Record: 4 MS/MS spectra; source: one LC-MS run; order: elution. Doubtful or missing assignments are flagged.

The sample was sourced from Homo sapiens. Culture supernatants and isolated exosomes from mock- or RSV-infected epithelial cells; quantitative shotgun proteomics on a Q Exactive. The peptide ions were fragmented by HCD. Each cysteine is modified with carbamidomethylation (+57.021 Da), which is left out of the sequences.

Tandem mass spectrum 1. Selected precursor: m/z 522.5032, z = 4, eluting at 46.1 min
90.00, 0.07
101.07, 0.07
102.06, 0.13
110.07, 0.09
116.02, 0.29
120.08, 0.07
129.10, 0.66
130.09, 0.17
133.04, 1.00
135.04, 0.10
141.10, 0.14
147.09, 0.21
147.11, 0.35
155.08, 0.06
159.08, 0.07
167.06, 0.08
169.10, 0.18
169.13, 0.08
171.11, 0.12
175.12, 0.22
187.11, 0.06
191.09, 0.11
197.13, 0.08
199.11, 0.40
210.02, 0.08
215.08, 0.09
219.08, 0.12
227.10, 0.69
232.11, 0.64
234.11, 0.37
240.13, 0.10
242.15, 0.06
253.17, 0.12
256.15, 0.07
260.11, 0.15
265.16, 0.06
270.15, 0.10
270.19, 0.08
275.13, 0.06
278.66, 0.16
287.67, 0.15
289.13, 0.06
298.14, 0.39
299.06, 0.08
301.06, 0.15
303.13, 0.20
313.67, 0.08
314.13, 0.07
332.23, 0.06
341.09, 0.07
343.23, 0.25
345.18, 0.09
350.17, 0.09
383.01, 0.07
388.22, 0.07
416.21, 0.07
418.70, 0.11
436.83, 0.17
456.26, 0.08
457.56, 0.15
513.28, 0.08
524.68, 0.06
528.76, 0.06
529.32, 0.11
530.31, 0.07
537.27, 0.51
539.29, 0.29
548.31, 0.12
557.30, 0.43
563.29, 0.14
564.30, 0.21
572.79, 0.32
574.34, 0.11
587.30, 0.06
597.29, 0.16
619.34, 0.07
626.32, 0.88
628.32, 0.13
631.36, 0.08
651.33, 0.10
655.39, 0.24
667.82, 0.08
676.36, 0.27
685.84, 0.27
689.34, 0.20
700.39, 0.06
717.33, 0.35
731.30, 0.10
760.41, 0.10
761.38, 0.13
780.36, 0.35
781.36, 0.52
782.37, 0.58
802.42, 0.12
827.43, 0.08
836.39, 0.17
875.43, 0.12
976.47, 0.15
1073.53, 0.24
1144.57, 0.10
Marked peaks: {"y_1": 147.11, "y_3": 343.23, "y_5": 631.36, "y_6": 760.41, "y_7": 875.43, "y_8": 976.47, "y_9": 1073.53, "y_9++": 537.27, "y_10": 1144.57, "y_10++": 572.79, "y_12++": 685.84, "y_12+++": 457.56, "b_2": 270.19, "b_4": 456.26, "b_5": 557.30, "b_6": 717.33, "y_1-H2O": 129.10, "y_1-NH3": 130.09, "b_2-NH3": 253.17, "b_5-H2O": 539.29, "b_5-H2O++": 270.15, "b_6-H2O++": 350.17, "a_6": 689.34, "int(PEA)": 298.14, "int(PTD)": 314.13, "int(PTDECK)": 731.30, "immonium E": 102.06, "immonium C(cam)": 133.04}
ID: LREGTCPEAPTDECKPVK, 0.99
Protein match: Serotransferrin (TF, P02787)
Position in protein: 345-362
Species: Homo sapiens

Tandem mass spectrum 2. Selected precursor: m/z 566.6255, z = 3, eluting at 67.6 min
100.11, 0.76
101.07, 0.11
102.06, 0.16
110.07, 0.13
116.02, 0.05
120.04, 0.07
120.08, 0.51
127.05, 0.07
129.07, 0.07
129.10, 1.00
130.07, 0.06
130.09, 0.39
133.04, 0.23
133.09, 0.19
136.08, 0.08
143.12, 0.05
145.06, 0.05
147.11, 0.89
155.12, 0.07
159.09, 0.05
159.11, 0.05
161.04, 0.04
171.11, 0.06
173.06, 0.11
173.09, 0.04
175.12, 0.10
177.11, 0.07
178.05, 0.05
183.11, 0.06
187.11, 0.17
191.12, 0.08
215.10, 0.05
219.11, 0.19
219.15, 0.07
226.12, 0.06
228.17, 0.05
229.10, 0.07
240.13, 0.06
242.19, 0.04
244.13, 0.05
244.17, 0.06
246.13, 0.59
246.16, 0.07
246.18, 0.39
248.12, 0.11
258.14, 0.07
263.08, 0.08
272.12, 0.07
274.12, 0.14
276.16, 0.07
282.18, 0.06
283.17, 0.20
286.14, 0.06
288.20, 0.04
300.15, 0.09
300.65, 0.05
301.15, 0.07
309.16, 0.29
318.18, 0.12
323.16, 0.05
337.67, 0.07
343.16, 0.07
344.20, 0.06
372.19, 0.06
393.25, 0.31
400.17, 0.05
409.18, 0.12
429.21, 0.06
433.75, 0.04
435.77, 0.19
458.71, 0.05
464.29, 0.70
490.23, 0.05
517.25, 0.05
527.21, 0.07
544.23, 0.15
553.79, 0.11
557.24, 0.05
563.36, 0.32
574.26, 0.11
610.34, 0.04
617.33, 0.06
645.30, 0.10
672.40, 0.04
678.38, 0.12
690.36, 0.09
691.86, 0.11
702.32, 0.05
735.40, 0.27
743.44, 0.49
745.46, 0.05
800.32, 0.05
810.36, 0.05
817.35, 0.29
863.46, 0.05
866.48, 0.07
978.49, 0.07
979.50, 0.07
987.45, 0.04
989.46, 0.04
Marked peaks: {"y_1": 147.11, "y_2": 246.18, "y_3": 393.25, "y_4": 464.29, "y_5": 563.36, "y_5++": 282.18, "y_6": 678.38, "y_7": 735.40, "y_9": 863.46, "y_10": 978.49, "y_11++": 553.79, "y_12++": 610.34, "y_13++": 690.36, "y_1-H2O": 129.10, "y_1-NH3": 130.09, "y_2-H2O": 228.17, "int(GDV)": 272.12, "int(DVA)": 286.14, "int(KDG)": 301.15, "int(VAF)": 318.18, "int(AGDV)": 343.16, "int(KDGA)": 372.19, "int(CLKD)": 517.25, "immonium F": 120.08, "immonium C(cam)": 133.04, "y_10 M+1": 979.50}
ID: [Carbamyl]-FKCLKDGAGDVAFVK, 0.98
Protein match: Serotransferrin (TF, P02787)
Position in protein: 211-225
Species: Homo sapiens

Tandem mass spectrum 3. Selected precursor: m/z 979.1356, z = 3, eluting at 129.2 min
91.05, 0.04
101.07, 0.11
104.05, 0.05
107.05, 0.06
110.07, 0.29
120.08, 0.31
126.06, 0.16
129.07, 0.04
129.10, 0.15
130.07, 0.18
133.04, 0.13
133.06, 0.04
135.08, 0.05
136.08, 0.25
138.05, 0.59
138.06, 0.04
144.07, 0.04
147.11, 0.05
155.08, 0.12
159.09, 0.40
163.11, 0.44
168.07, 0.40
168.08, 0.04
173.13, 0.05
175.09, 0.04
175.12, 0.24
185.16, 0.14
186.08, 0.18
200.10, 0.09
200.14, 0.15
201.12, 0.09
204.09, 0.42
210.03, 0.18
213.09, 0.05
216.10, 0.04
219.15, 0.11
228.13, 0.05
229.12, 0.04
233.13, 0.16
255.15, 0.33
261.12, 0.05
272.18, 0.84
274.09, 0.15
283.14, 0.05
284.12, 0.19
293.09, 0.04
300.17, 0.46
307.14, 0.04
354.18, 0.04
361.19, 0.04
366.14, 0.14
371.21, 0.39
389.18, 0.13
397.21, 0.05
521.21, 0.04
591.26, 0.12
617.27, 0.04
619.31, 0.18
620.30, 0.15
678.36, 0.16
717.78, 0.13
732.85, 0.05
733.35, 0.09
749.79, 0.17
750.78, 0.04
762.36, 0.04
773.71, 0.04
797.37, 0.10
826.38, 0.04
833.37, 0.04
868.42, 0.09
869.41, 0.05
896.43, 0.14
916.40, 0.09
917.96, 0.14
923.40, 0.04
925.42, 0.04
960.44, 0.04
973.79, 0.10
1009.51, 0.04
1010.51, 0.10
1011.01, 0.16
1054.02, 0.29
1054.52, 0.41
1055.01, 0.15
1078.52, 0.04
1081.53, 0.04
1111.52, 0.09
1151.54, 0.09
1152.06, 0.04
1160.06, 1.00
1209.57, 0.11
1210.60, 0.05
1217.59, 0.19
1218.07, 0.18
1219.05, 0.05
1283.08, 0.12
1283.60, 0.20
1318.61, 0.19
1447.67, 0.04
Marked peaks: {"y_1": 175.12, "y_5": 678.36, "y_8": 1078.52, "y_12++": 732.85, "y_15++": 868.42, "y_16++": 917.96, "y_18++": 1010.51, "y_19++": 1054.02, "y_20++": 1111.52, "y_21++": 1160.06, "y_22++": 1217.59, "y_23++": 1283.08, "y_24++": 1318.61, "b_2": 300.17, "b_3": 371.21, "b_5": 617.27, "y_12-NH3": 1447.67, "y_21-NH3++": 1151.54, "a_2": 272.18, "int(AVG)": 228.13, "immonium Q": 101.07, "immonium M": 104.05, "immonium F": 120.08, "immonium W": 159.09, "y_18++ M+1": 1011.01, "y_19++ M+1": 1054.52}
ID: WLAMDPDSGQVTAVGTLDREDEQFVR, 0.99
Protein match: Cadherin-3 (CDH3, P22223)
Position in protein: 485-510
Species: Homo sapiens

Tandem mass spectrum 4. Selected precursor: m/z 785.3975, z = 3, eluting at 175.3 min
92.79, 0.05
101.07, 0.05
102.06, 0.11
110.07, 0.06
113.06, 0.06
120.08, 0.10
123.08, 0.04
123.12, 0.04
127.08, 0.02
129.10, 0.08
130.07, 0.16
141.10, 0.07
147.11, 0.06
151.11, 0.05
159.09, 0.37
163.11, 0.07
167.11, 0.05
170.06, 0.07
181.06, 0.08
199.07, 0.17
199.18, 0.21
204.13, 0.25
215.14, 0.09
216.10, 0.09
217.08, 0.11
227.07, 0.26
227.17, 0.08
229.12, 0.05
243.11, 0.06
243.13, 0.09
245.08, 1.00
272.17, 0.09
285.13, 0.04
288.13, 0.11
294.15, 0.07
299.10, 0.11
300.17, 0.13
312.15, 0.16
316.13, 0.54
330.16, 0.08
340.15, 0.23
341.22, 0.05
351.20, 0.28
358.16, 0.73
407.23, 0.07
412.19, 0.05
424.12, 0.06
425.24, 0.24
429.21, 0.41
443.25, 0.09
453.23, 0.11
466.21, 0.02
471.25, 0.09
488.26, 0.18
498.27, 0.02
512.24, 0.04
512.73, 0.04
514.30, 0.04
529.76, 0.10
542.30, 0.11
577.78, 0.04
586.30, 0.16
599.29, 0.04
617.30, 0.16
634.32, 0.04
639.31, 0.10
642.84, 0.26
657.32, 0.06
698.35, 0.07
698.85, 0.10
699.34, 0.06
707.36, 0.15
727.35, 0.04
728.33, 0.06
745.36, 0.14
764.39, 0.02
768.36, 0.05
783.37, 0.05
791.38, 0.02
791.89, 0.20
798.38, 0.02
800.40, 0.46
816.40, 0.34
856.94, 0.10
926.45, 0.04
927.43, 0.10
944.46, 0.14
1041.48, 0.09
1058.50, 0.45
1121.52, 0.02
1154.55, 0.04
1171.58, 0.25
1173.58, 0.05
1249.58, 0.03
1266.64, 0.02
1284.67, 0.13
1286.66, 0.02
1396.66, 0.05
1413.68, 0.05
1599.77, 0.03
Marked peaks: {"y_1": 147.11, "y_2": 204.13, "y_3": 351.20, "y_4": 488.26, "y_5": 617.30, "y_6": 745.36, "y_7": 816.40, "y_8": 944.46, "y_9": 1058.50, "y_9++": 529.76, "y_10": 1171.58, "y_10++": 586.30, "y_11": 1284.67, "y_11++": 642.84, "y_12++": 707.36, "y_13++": 800.40, "y_14++": 856.94, "y_1-H2O": 129.10, "y_5-H2O": 599.29, "y_6-H2O": 727.35, "y_6-NH3": 728.33, "y_8-H2O": 926.45, "y_8-NH3": 927.43, "y_9-NH3": 1041.48, "y_10-NH3": 1154.55, "y_10-NH3++": 577.78, "y_11-NH3++": 634.32, "y_12-H2O++": 698.35, "y_13-NH3++": 791.89, "int(LI-CO)": 199.18, "int(EL-CO)": 215.14, "int(ED-CO)": 217.08, "int(ED-H2O)": 227.07, "int(LI)": 227.17, "int(DL)": 229.12, "int(NQ)": 243.11, "int(EL)": 243.13, "int(ED)": 245.08, "int(IW-CO)": 272.17, "int(HF)": 285.13, "int(WE-CO)": 288.13, "int(IW)": 300.17, "int(WE)": 316.13, "int(EDL-H2O)": 340.15, "int(LLN)": 341.22, "int(EDL)": 358.16, "int(IWE)": 429.21, "int(AQEH)": 466.21, "int(EDLI)": 471.25, "int(LIWE)": 542.30, "immonium Q": 101.07, "immonium E": 102.06, "immonium H": 110.07, "immonium F": 120.08, "immonium W": 159.09, "y_12-H2O++ M+1": 698.85}
ID: [Acetyl]-GGKEDLIWELLNQAQEHFGK, 0.50; else GGK[Acetyl]EDLIWELLNQAQEHFGK, 0.45
The peaks do not settle the modification site.
Protein match: Serotransferrin (TF, P02787)
Position in protein: 276-295
Species: Homo sapiens